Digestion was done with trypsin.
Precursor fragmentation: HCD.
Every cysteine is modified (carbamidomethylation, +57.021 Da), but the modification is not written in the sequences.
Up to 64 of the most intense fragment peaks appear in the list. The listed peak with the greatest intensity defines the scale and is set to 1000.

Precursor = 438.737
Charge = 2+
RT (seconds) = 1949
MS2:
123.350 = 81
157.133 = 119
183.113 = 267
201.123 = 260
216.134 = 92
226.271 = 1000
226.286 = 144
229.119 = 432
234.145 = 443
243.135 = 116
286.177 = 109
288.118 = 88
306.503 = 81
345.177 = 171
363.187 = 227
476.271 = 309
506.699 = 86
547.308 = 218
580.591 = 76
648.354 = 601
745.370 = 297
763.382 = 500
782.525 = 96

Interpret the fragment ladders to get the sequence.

The neutral mass of the precursor (m/z 438.737, 2+) is 875.459 Da.

For the y series, read from the C-terminus and start from water plus a proton (19.018):
y2 234.145: +215.127 = a gap (could be K + S, in either order)
y3 363.187: +129.042 = E
y4 476.271: +113.084 = L/I
y5 547.308: +71.037 = A
y6 648.354: +101.046 = T
y7 763.382: +115.028 = D
From the last y ion up to MH+: 113.08 = L/I

From these steps alone: LDTALE<gap 215.127>. L is written for L/I.

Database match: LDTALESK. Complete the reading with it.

Gap 215.127 -> SK (215.127)
Whole peptide: calculated 875.460 Da, measured 875.459.

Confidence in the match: firm, 99%
Annotation: 201.123 [a2], 216.134 [y2-H2O], 229.119 [b2], 234.145 [y2], 243.135 [internal LE], 286.177 [internal TAL], 288.118 [internal DTA], 345.177 [y3-H2O], 363.187 [y3], 476.271 [y4], 547.308 [y5], 648.354 [y6], 745.370 [y7-H2O], 763.382 [y7]